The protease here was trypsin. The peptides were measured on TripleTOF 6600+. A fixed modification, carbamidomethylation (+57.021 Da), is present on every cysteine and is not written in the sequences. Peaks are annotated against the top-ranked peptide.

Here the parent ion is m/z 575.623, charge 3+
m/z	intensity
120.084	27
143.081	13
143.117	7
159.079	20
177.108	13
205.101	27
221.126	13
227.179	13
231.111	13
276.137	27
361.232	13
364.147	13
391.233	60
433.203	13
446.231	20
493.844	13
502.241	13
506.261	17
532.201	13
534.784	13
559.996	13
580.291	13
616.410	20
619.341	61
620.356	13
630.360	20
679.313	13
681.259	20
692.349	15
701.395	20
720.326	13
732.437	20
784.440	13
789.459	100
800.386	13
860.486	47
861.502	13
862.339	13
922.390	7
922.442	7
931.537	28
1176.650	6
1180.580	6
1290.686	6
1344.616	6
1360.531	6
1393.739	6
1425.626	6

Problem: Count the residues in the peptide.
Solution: A total of 16 residues.

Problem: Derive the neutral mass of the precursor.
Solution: That works out to 1723.847 Da: (m/z − 1.00728) × 3.

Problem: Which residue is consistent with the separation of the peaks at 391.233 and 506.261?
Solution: Here the gap is 115.028, a match for aspartate (D) with its residue mass of 115.027.

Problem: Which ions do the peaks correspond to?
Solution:
- y_3, 391.23
- y_4, 506.26
- y_5, 619.34
- y_6, 732.44
- y_7, 789.46
- y_8, 860.49
- y_9, 931.54
- y_12, 1290.69
- b_6, 681.26
- b_5-H2O, 532.20
- a_2, 159.08
- internal-AA, 143.08
- internal-II, 227.18
- Imm-F, 120.08

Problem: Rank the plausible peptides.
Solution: GEFTDMIAAGIIDPFK (99%)